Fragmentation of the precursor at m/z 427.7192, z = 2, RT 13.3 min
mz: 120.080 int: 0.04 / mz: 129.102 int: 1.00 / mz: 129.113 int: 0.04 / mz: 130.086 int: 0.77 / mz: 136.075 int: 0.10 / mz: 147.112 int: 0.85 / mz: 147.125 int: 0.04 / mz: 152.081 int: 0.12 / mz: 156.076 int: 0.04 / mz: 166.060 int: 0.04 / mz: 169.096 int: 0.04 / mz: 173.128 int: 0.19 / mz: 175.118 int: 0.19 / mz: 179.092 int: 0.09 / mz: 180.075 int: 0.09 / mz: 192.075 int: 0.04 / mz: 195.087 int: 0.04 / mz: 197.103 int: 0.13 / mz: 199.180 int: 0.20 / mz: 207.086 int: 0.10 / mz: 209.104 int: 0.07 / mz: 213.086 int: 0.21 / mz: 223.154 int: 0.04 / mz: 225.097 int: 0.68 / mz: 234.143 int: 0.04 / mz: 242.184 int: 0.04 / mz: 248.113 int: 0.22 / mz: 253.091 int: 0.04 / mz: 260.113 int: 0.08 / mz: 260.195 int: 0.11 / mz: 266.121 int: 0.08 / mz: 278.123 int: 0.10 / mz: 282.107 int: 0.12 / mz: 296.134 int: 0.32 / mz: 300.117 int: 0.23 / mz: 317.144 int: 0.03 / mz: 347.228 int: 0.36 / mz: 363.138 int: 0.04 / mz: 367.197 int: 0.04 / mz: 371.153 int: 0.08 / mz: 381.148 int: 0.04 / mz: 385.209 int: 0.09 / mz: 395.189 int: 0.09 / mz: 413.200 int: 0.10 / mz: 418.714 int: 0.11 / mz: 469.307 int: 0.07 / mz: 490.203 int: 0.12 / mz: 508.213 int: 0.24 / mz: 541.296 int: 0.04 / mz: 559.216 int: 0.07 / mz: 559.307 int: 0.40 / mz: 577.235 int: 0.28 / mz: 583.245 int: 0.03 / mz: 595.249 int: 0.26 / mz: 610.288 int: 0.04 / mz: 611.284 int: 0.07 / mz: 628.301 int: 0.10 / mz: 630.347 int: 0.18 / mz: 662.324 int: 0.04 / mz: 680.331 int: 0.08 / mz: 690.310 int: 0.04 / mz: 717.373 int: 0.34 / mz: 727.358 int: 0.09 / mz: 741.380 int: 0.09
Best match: HSAPDSLK [almost certain]
Modified residues: none; Elemental formula: C36H59N11O13; Share of listed intensity explained: 71%; Cleavages seen: 6 of 7; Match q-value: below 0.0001
Assigned peaks:
147.11,y1
260.20,y2
347.23,y3
559.31,y5
630.35,y6
717.37,y7
225.10,b2
296.13,b3
508.21,b5
595.25,b6
129.10,y1-H2O
130.09,y1-NH3
242.18,y2-H2O
541.30,y5-H2O
207.09,b2-H2O
278.12,b3-H2O
490.20,b5-H2O
577.24,b6-H2O
197.10,a2
418.71,parent-H2O 2+
169.10,int AP
213.09,int PD
282.11,int PDS-H2O
300.12,int PDS
371.15,int SAPD
413.20,int PDSL

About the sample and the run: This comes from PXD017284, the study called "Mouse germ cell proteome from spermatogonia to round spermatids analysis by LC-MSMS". The sample comes from Mus musculus. Sample details: material: male germ cells; fraction: fraction 1. Protease: trypsin. Measured on Q Exactive HF (HCD).